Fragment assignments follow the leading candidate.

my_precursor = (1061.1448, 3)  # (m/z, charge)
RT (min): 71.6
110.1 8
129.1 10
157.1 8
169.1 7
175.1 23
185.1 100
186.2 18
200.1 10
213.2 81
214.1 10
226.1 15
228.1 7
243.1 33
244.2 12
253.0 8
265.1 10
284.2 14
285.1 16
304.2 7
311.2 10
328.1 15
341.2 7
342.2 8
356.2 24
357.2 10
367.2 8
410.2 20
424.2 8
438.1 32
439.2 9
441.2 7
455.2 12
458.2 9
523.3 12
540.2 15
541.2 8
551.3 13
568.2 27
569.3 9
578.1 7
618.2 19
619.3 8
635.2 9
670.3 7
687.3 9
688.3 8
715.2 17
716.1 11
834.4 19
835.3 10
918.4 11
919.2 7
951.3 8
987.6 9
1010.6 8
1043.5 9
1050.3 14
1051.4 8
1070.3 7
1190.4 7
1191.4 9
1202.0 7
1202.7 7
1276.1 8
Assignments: y1 at 175.1, y2 at 304.2, y4 at 635.2, y6 at 834.4, y8 at 1050.3, b2 at 213.2, b3 at 284.2, b4 at 341.2, b5 at 455.2, b5^2 at 228.1, b6 at 568.2, y1-H2O at 157.1, y4-NH3 at 618.2, b5-NH3 at 438.1, b6-NH3 at 551.3, a2 at 185.1, H immonium at 110.1, b5-NH3 13C at 439.2, b6 13C at 569.3, y4-NH3 13C at 619.3, y6 13C at 835.3, y8 13C at 1051.4
Candidates:
1. VLAGNLFGEEDHPQYEQGM[+15.9949]SEAQW[+31.9898]IER (prob. 40%)
Measured neutral mass: 3180.413 Da

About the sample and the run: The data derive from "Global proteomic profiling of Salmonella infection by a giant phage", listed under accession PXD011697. Species: Salmonella phage SPN3US. Recorded for this sample: material: cells; medium: M9CA medium with glucose. The protease here was trypsin. Spectra from Orbitrap Fusion Lumos. Fragment m/z values are accurate only to about 0.5.